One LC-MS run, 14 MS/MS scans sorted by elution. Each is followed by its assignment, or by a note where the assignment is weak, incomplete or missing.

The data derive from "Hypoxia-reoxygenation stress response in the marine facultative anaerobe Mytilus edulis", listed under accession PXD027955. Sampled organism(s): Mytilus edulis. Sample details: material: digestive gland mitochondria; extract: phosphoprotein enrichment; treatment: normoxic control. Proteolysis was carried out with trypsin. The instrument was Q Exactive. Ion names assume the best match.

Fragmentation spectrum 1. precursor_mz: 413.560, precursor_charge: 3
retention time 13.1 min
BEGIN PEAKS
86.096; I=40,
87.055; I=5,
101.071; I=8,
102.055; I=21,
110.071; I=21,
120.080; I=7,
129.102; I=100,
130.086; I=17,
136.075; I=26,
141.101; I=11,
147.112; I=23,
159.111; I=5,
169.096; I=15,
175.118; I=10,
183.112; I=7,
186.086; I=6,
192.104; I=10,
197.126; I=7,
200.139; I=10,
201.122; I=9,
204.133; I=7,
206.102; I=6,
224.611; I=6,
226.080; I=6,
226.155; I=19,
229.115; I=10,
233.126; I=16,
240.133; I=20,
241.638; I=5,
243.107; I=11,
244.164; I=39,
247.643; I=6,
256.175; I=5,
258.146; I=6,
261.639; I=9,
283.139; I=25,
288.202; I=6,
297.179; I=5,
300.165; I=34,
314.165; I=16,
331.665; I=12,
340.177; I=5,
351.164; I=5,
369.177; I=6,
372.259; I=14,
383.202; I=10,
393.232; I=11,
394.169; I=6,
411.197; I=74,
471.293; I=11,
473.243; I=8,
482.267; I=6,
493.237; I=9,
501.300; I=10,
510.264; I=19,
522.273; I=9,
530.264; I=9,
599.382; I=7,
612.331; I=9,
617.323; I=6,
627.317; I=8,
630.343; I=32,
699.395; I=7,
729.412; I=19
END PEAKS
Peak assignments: 86.096 (L/I immonium), 87.055 (N immonium), 102.055 (E immonium), 110.071 (H immonium), 120.080 (b(2)-NH3++), 129.102 (y(1)-H2O), 130.086 (y(1)-NH3), 147.112 (y(1)), 159.111 (y(3)++), 204.133 (y(2)), 256.175 (b(2)), 261.639 (b(4)++), 393.232 (b(3)), 522.273 (b(4)), 617.323 (y(6))
Assignment: VRHEVADNIGK isolated at M+1 (highly likely, 90%)
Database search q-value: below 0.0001
Order not fixed by the main ion series: V1-R2, A6-N8

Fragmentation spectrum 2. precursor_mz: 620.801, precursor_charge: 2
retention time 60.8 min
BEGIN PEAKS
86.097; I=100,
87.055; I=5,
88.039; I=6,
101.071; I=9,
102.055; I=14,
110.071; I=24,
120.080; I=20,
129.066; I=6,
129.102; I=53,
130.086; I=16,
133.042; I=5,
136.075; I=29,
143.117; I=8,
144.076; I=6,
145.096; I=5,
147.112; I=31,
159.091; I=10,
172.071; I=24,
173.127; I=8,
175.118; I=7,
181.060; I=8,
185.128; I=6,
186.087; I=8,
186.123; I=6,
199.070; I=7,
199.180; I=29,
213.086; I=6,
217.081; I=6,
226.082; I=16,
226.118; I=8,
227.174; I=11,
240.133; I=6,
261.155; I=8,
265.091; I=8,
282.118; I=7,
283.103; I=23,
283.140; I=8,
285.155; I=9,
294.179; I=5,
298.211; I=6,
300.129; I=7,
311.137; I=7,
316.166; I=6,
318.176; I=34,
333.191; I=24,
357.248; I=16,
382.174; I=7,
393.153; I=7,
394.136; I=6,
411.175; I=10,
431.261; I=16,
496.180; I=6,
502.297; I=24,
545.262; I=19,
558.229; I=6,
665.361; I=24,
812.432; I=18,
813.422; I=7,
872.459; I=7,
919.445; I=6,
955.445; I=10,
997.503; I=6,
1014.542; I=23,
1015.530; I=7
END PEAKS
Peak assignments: 86.097 (L/I immonium), 87.055 (a(1)), 88.039 (D immonium), 110.071 (H immonium), 129.102 (y(1)-H2O), 130.086 (y(1)-NH3), 133.042 (C(cam) immonium), 144.076 (a(2)), 147.112 (y(1)), 159.091 (W immonium), 172.071 (b(2)), 285.155 (b(3)), 316.166 (y(2)-NH3), 333.191 (y(2)), 955.445 (y(7))
Assignment: NGIC[Carbamidomethyl]LHPDWK isolated at M+1 (almost certain, 99%)
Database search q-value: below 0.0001
Order not fixed by the main ion series: N1-G2, C4-D8

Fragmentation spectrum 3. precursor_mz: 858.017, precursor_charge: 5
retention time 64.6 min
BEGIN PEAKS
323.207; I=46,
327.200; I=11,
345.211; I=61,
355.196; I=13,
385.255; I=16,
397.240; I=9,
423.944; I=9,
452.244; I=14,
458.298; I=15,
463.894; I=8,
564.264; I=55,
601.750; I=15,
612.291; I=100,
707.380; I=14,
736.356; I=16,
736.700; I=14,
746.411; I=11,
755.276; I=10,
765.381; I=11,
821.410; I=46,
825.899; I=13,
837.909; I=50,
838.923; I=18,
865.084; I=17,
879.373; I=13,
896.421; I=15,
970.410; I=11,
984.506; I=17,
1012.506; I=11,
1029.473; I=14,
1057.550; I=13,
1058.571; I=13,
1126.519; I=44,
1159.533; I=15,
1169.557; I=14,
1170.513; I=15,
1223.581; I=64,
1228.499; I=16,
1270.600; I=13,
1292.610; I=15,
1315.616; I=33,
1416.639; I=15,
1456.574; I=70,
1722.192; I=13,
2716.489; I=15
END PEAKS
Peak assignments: 323.207 (internal PPK), 327.200 (y(3)-H2O), 345.211 (y(3)), 355.196 (internal KPQ[Deamidated]), 458.298 (y(4)), 612.291 (y(11)++), 837.909 (y(15)++), 970.410 (b(9)-H2O), 984.506 (y(18)++), 1029.473 (y(9)), 1126.519 (y(10)), 1159.533 (b(21)++), 1223.581 (y(11))
Assignment: QTAVENSEEM[Oxidation]PLHAPPKPQ[Deamidated]SEPPVPPKEPPPEDDDIPTK isolated at M+1 (less likely, 25%); alternatively QTAVENSEEM[Oxidation]PLHAPPKPQSEPPVPPKEPPPEDDDIPTK isolated at M+2 (less likely, 15%); alternatively QTAVEN[Deamidated]SEEM[Oxidation]PLHAPPKPQSEPPVPPKEPPPEDDDIPTK isolated at M+1 (less likely, 15%); alternatively other (about even, 45%)
Either deamidation, or the instrument picked a heavier isotope.

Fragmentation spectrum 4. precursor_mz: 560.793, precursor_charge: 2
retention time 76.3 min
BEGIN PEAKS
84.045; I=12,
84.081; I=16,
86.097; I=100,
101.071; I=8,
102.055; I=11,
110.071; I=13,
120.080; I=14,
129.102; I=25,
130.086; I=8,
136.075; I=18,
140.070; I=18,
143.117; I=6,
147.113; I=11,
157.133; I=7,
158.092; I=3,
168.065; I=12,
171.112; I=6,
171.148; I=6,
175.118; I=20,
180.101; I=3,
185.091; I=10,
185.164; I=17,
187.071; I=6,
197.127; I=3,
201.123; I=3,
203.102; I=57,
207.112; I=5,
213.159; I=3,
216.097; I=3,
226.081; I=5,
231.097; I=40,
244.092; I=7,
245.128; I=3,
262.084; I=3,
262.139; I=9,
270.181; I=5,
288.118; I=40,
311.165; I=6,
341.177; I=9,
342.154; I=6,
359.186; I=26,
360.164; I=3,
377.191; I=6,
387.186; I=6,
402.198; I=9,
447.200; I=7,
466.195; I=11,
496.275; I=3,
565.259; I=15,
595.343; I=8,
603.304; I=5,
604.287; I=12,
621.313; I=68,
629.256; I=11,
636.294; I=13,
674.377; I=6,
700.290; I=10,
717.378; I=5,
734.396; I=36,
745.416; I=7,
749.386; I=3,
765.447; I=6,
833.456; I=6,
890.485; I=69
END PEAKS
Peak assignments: 84.045 (E-H2O immonium), 86.097 (L/I immonium), 102.055 (E immonium), 120.080 (F immonium), 158.092 (y(1)-NH3), 175.118 (y(1)), 185.164 (internal VL-CO), 187.071 (internal EG), 203.102 (a(2)), 213.159 (internal VL), 231.097 (b(2)), 245.128 (internal PF), 270.181 (internal GVL), 288.118 (b(3)), 359.186 (y(5)-NH3++), 360.164 (y(2)-NH3), 377.191 (y(2)), 387.186 (b(4)), 447.200 (internal PFW[Oxidation]), 603.304 (y(4)-H2O), 604.287 (y(4)-NH3), 621.313 (y(4)), 734.396 (y(5)), 833.456 (y(6)), 890.485 (y(7))
Assignment: TEGVLPFW[Oxidation]R (highly likely, 90%)
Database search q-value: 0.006
Order not fixed by the main ion series: T1-E2, P6-F7

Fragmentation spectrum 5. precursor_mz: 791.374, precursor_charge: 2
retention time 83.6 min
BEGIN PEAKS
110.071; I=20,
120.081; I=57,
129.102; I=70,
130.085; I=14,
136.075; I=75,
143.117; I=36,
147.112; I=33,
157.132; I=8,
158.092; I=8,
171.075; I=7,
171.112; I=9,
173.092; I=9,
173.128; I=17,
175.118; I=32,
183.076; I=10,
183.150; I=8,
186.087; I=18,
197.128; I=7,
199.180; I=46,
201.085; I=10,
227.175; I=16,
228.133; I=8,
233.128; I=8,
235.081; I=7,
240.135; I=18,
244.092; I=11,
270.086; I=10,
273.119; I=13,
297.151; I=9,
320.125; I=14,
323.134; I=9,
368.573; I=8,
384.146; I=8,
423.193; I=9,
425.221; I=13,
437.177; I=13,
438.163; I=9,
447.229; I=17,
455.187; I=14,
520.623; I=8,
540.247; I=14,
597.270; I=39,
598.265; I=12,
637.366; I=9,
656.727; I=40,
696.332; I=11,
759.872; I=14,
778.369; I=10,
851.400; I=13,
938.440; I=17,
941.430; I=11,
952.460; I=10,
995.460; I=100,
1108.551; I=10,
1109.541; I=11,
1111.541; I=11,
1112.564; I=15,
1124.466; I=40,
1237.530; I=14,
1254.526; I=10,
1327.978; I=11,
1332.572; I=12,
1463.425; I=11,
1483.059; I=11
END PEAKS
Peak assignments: 120.081 (F immonium), 129.102 (y(1)-H2O), 130.085 (y(1)-NH3), 147.112 (y(1)), 173.092 (a(2)), 183.076 (b(2)-H2O), 201.085 (b(2)), 228.133 (internal LGG), 273.119 (internal ANS), 320.125 (internal GDF), 425.221 (y(3)), 455.187 (b(5)-H2O), 540.247 (y(4)), 597.270 (y(5)), 696.332 (y(6)), 938.440 (y(9)), 995.460 (y(10)), 1108.551 (y(11))
Assignment: EAANSLGGGQVGDFMK isolated at M+1 (almost certain, 99%)
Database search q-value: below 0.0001
Order not fixed by the main ion series: E1-A2, A3-S5, G8-Q10, F14-M15

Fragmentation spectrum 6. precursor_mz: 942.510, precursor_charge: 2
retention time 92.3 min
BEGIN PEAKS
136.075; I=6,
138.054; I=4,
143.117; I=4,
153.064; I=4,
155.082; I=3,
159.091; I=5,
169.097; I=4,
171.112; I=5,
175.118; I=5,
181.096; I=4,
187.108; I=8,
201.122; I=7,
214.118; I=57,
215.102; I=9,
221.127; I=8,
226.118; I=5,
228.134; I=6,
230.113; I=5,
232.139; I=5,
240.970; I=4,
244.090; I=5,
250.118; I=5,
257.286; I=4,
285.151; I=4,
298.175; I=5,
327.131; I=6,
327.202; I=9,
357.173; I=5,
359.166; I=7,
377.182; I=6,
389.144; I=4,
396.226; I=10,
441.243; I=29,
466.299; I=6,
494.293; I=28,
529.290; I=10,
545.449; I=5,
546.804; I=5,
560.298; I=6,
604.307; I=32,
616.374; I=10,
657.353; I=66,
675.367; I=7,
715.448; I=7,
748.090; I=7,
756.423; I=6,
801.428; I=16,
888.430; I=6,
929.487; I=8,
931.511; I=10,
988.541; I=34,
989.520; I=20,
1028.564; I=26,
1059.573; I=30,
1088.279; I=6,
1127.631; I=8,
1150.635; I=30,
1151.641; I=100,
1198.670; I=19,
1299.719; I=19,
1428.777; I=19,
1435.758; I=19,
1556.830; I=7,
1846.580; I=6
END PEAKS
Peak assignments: 175.118 (y(1)), 187.108 (a(2)), 215.102 (b(2)), 560.298 (y(4)), 801.428 (y(7)), 929.487 (y(8)), 1028.564 (y(9)), 1127.631 (y(10)), 1198.670 (y(11)), 1299.719 (y(12))
Assignment: DVIGAGATAVVQGAIC[Carbamidomethyl]KPR isolated at M+1 (highly likely, 90%)
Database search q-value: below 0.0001
Order not fixed by the main ion series: D1-V2, I3-A7, G13-I15, C16-P18

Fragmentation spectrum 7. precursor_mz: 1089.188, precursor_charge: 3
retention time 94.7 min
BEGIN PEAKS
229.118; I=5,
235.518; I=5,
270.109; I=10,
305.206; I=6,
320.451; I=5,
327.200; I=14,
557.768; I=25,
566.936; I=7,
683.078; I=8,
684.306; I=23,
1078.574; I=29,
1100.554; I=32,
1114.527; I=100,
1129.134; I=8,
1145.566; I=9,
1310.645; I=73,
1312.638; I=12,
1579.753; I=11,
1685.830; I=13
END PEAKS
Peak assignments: 229.118 (internal EV), 270.109 (internal PGD), 327.200 (b(3)), 557.768 (y(9)++), 684.306 (y(5)), 1114.527 (y(9)), 1310.645 (y(11)), 1579.753 (y(14)), 1685.830 (b(14))
Assignment: NVLTQSWQEKEVENPGDPVPFSVHEQDR isolated at M+1 (about even, 45%); alternatively NVLTQSWQEKEVEN[Deamidated]PGDPVPFSVHEQDR (less likely, 10%); alternatively other (about even, 45%)
Either deamidation, or the instrument picked a heavier isotope.

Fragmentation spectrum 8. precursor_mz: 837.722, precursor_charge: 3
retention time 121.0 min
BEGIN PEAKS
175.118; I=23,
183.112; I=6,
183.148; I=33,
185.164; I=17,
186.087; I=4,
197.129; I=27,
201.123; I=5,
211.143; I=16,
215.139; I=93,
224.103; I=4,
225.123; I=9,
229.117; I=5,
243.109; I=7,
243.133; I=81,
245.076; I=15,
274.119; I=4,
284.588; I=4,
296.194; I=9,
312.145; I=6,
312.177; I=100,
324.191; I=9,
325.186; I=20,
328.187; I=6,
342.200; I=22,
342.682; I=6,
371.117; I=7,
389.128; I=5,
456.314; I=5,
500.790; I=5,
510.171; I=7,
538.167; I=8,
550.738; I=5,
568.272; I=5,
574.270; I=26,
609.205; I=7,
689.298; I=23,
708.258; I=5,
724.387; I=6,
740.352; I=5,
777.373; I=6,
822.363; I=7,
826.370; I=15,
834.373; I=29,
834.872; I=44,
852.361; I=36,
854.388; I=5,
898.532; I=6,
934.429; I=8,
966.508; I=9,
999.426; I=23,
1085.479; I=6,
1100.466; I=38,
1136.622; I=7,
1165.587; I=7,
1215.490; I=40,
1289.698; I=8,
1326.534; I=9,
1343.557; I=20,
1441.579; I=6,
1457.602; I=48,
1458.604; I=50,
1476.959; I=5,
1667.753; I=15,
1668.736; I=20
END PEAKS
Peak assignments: 175.118 (y(1)), 183.148 (internal PI-CO), 201.123 (internal ID-CO), 211.143 (internal PI), 215.139 (a(2)), 225.123 (b(2)-H2O), 229.117 (internal ID), 243.109 (internal NQ), 243.133 (b(2)), 245.076 (internal DE), 312.177 (y(2)), 324.191 (b(3)-H2O), 325.186 (internal PIN), 328.187 (internal VID), 342.200 (b(3)), 389.128 (internal DEGS), 550.738 (y(8)++), 568.272 (internal PINQD), 574.270 (y(4)), 689.298 (y(5)), 834.373 (y(13)++), 834.872 (y(13)++ isotope), 852.361 (y(6)), 999.426 (y(7)), 1100.466 (y(8)), 1215.490 (y(9)), 1326.534 (y(10)-NH3), 1343.557 (y(10)), 1457.602 (y(11)), 1458.604 (y(11) isotope), 1667.753 (y(13))
Assignment: ELVIDEGSPINQDTFYDFDHR isolated at M+1 (almost certain, 98%)
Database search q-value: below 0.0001
Order not fixed by the main ion series: E1-L2, I4-S8, P9-I10, F18-D19

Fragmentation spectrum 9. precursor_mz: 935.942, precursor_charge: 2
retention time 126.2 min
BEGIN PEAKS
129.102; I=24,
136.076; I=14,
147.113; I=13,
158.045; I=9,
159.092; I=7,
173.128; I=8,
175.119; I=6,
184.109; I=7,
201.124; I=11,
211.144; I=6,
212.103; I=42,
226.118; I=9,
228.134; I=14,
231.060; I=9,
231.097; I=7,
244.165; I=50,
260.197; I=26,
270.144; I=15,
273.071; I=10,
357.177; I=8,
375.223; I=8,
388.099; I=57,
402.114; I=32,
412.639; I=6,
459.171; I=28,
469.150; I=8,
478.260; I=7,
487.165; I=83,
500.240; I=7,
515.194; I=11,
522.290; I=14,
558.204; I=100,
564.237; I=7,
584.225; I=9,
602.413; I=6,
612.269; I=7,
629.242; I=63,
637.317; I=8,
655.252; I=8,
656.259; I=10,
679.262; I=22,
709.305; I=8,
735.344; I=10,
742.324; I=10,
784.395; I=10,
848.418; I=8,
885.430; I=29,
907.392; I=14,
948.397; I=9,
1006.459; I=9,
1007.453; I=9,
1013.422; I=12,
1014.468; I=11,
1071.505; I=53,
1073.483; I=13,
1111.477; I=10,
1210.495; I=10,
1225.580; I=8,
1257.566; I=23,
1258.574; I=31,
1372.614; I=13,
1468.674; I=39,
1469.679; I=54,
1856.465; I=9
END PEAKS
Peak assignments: 129.102 (y(1)-H2O), 147.113 (y(1)), 159.092 (W immonium), 260.197 (y(2)), 270.144 (b(3)-H2O), 375.223 (y(3)), 522.290 (y(4)), 637.317 (y(5)), 784.395 (y(6)), 848.418 (y(14)++), 885.430 (y(7)), 1014.468 (y(8)), 1071.505 (y(9)), 1257.566 (y(10)), 1258.574 (y(10) isotope), 1468.674 (y(12)), 1469.679 (y(12) isotope)
Assignment: SSLNPNWGETFDFDLK isolated at M+1 (highly likely, 85%); alternatively SSLNPN[Deamidated]WGETFDFDLK (less likely, 10%)
Either deamidation, or the instrument picked a heavier isotope.
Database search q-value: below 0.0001
Order not fixed by the main ion series: L3-N4, P5-N6

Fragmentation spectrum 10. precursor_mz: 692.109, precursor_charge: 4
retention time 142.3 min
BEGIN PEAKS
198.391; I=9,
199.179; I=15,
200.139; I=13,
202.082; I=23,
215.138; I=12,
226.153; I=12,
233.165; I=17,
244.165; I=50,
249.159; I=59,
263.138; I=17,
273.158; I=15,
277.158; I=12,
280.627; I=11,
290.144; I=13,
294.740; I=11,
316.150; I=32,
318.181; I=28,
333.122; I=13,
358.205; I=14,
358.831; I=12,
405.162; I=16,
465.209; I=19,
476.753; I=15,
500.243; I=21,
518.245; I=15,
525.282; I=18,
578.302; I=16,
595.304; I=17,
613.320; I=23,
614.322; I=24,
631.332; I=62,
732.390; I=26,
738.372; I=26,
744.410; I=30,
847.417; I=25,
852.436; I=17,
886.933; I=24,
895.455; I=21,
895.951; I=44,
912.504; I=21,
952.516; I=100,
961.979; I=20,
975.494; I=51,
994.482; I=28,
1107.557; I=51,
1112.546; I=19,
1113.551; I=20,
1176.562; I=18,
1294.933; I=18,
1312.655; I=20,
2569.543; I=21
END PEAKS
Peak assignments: 226.153 (y(2)-H2O), 244.165 (y(2)), 316.150 (internal SDL), 333.122 (internal MSN), 358.205 (y(3)), 405.162 (b(4)), 500.243 (b(5)-H2O), 518.245 (b(5)), 613.320 (y(11)++), 631.332 (b(6)), 738.372 (y(13)++), 744.410 (b(7)), 886.933 (y(16)-NH3++), 895.455 (y(16)++), 895.951 (y(16)++ isotope), 975.494 (y(9)), 1112.546 (y(10)), 1113.551 (y(10) isotope), 1312.655 (y(12))
Assignment: TTSDLLIVMSNLYSLHTGALQM[Oxidation]NPK isolated at M+2 (more likely than not, 80%); alternatively TTSDLLIVMSN[Deamidated]LYSLHTGALQM[Oxidation]NPK isolated at M+1 (less likely, 20%)
Either deamidation, or the instrument picked a heavier isotope.

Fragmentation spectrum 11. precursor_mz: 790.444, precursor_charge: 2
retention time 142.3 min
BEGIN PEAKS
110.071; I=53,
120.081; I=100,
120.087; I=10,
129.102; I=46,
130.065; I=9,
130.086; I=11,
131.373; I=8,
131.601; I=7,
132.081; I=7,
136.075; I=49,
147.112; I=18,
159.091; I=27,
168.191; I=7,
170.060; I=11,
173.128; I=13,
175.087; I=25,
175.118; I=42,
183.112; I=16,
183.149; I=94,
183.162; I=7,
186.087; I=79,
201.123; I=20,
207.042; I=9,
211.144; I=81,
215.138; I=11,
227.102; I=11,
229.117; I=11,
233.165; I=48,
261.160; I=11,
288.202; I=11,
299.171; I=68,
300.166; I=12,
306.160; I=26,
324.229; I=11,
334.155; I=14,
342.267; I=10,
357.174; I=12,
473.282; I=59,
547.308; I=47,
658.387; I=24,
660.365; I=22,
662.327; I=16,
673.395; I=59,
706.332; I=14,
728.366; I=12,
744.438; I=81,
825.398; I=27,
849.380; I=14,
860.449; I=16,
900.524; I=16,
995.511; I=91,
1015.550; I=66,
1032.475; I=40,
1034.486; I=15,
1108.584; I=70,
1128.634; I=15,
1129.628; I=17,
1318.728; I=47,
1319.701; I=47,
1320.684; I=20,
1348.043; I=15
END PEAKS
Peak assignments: 120.081 (F immonium), 129.102 (y(1)-H2O), 130.086 (y(1)-NH3), 136.075 (Y immonium), 147.112 (y(1)), 233.165 (a(2)), 261.160 (b(2)), 324.229 (internal PLL), 547.308 (y(5)), 662.327 (y(6)), 825.398 (y(7)), 995.511 (y(9)), 1108.584 (y(10)), 1318.728 (y(12))
Assignment: IFPLLGLYDEGLTK isolated at M+1 (almost certain, 99%)
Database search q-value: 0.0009
Order not fixed by the main ion series: I1-F2, P3-L4, G6-L7, E10-T13

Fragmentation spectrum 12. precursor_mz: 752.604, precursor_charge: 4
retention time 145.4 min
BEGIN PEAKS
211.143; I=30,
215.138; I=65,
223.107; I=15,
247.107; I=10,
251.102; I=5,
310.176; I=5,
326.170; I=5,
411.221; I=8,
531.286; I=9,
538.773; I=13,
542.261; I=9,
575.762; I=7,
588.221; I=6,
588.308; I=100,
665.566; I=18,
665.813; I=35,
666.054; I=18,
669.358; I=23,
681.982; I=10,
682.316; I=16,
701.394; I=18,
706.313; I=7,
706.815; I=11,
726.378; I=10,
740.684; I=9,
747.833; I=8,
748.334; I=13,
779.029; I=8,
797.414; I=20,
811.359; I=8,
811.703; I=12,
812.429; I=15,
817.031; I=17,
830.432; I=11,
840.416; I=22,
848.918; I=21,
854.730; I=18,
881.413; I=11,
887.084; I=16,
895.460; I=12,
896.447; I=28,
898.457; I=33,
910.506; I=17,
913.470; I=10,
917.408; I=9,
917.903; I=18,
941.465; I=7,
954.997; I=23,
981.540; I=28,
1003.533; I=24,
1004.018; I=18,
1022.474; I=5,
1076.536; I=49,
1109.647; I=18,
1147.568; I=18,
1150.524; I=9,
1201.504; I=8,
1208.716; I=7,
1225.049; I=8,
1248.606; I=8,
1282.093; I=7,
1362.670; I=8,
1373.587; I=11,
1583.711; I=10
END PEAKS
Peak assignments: -
Assignment: unknown

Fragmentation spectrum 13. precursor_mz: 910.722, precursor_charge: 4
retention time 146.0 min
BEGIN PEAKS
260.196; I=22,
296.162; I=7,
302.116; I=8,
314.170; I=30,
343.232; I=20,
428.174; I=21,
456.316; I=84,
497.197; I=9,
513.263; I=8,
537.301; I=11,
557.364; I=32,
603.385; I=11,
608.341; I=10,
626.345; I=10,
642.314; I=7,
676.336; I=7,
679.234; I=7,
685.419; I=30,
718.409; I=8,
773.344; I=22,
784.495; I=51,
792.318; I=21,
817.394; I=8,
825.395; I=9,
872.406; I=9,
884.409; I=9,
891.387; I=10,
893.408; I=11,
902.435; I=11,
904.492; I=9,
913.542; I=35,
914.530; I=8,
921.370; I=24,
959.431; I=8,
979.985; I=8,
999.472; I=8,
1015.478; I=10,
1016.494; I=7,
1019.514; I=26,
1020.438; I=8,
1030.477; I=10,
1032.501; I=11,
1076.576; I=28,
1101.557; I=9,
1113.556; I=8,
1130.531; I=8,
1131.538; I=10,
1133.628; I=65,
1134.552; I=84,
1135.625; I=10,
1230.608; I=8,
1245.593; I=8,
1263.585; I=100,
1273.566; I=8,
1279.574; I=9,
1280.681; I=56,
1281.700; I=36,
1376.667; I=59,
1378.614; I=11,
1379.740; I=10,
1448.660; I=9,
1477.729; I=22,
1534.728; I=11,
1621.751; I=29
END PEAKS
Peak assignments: 260.196 (y(2)), 296.162 (b(3)-H2O), 314.170 (b(3)), 456.316 (y(4)), 537.301 (b(5)-H2O), 557.364 (y(5)), 608.341 (b(6)-H2O), 626.345 (b(6)), 685.419 (y(6)), 784.495 (y(7)), 913.542 (y(8)), 1015.478 (b(9)-NH3), 1032.501 (b(9)), 1113.556 (b(10)-H2O), 1130.531 (b(20)++), 1133.628 (y(10)), 1280.681 (y(11)), 1379.740 (y(12)), 1477.729 (b(26)++)
Assignment: EALLQAYNEVVSDKNNVDWAVFGYEVQTPVLK isolated at M+1 (more likely than not, 80%); alternatively other (less likely, 20%)

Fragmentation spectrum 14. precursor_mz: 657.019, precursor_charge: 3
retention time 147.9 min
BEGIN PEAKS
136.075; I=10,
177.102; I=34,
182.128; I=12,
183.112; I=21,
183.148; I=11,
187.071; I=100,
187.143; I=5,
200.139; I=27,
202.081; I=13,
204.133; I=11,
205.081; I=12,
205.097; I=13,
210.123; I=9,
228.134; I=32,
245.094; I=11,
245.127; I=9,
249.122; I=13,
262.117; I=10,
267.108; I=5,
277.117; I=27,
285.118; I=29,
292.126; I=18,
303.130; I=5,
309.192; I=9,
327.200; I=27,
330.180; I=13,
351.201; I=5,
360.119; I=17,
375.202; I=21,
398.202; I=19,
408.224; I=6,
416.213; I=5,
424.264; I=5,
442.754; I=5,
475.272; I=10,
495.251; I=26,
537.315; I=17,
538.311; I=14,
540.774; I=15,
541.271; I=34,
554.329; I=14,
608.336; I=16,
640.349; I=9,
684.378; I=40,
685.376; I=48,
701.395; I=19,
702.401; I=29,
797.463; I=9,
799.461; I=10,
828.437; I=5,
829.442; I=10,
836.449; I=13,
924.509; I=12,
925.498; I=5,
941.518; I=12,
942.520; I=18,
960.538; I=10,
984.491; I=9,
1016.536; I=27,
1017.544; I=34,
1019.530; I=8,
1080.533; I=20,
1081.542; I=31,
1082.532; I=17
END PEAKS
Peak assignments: 202.081 (b(2)), 204.133 (y(2)), 285.118 (b(3)-H2O), 303.130 (b(3)), 351.201 (y(3)), 398.202 (b(4)-H2O), 408.224 (y(4)), 416.213 (b(4)), 495.251 (y(5)), 540.774 (y(10)++), 541.271 (y(10)++ isotope), 608.336 (y(6)), 836.449 (y(8)), 1016.536 (y(10)-CH4SO), 1017.544 (y(10)-CH4SO isotope), 1080.533 (y(10)), 1081.542 (y(10) isotope)
Assignment: NSTIIFPLPM[Oxidation]DLLSGFGK isolated at M+3 (almost certain, 98%)
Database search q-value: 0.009
Order not fixed by the main ion series: N1-S2, I5-L8, P9-M10, D11-L12, G17-K18